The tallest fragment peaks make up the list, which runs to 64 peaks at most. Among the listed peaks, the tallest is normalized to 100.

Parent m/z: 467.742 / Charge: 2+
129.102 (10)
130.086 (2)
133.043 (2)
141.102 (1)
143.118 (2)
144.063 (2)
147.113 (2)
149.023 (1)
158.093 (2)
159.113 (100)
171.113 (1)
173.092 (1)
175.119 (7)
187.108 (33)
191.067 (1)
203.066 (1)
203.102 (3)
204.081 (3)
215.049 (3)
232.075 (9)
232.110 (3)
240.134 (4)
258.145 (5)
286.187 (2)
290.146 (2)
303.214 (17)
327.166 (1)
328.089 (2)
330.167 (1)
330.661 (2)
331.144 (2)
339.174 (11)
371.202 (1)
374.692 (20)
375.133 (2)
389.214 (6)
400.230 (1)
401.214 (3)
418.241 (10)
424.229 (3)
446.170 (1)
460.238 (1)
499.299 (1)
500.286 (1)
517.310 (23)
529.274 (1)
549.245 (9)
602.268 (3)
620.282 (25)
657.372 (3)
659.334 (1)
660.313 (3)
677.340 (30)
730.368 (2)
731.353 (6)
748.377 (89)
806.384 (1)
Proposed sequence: SVAC(+57.02)VDRK - firm, 99%
Chemical formula: C37H67N13O13S
Theoretical neutral mass: 933.4702 Da
Explained intensity: 83%
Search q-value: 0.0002
Protein: Cartilage acidic protein 1 (CRTAC1, Q9NQ79)
Residues: 179-186
Organism: Homo sapiens
Residues whose order the peaks leave open: none
Ion assignments: 129.102 y1-H2O | 130.086 y1-NH3 | 133.043 imm. C(cam) | 143.118 internal-VA-CO | 147.113 y1 | 159.113 a2 | 171.113 internal-VA | 187.108 b2 | 204.081 internal-AC(+57.02)-CO | 232.075 internal-AC(+57.02) | 240.134 b3-H2O | 258.145 b3 | 286.187 y2-NH3 | 303.214 y2 | 330.167 y5-H2O 2+ | 330.661 y5-NH3 2+ | 331.144 internal-VAC(+57.02) | 339.174 y5 2+ | 371.202 internal-VDR | 374.692 y6 2+ | 375.133 internal-C(+57.02)VD | 400.230 y3-H2O | 401.214 y3-NH3 | 418.241 y3 | 424.229 y7 2+ | 446.170 internal-AC(+57.02)VD | 499.299 y4-H2O | 500.286 y4-NH3 | 517.310 y4 | 659.334 y5-H2O | 660.313 y5-NH3 | 677.340 y5 | 730.368 y6-H2O | 731.353 y6-NH3 | 748.377 y6

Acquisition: The sample analysed here came from Homo sapiens. The sample: material: lens fiber cells; extract: urea-insoluble fraction. Digestion was done with trypsin. Run on Q Exactive, fragmented with HCD.